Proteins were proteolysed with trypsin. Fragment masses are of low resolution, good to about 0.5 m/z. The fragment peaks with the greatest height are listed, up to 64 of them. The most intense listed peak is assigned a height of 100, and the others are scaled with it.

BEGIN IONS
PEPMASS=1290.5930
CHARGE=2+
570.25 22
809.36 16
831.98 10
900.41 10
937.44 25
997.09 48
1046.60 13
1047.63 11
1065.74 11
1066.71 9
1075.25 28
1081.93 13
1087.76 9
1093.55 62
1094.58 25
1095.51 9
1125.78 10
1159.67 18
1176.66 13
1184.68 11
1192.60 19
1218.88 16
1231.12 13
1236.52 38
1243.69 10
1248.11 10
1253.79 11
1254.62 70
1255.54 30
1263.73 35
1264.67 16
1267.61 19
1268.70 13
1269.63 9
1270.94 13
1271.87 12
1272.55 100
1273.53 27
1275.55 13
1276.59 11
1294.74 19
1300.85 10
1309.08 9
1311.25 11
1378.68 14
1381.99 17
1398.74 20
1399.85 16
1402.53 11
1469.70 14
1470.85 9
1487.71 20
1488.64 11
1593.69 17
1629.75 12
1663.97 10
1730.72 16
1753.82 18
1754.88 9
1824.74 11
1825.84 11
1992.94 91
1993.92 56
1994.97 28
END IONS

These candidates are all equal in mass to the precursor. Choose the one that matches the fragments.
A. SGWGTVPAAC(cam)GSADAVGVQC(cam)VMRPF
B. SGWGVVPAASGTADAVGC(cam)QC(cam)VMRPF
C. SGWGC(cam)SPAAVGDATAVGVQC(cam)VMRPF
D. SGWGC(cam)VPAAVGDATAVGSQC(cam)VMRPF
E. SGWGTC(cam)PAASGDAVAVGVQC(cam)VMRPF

SGWGTVPAAC(cam)GSADAVGVQC(cam)VMRPF, option A. For the b and y ions, the match counts are 16 for A, 8 for B, 9 for C, 6 for D and 10 for E.

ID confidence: 99%
Fragment matches: 570.25 b6-18, 809.36 y6, 937.44 y7, 997.09 y19^2+, 1046.60 y20^2+, 1093.55 y9, 1094.58 y9 M+1, 1125.78 y22^2+, 1159.67 b23^2+, 1192.60 y10, 1218.88 y23^2+, 1263.73 y11, 1264.67 y11 M+1, 1378.68 y12, 1469.70 b16-18, 1470.85 b16-18 M+1, 1487.71 b16, 1488.64 b16 M+1, 1593.69 y15, 1753.82 y16, 1754.88 y16 M+1, 1824.74 y17, 1825.84 y17 M+1, 1992.94 y19, 1993.92 y19 M+1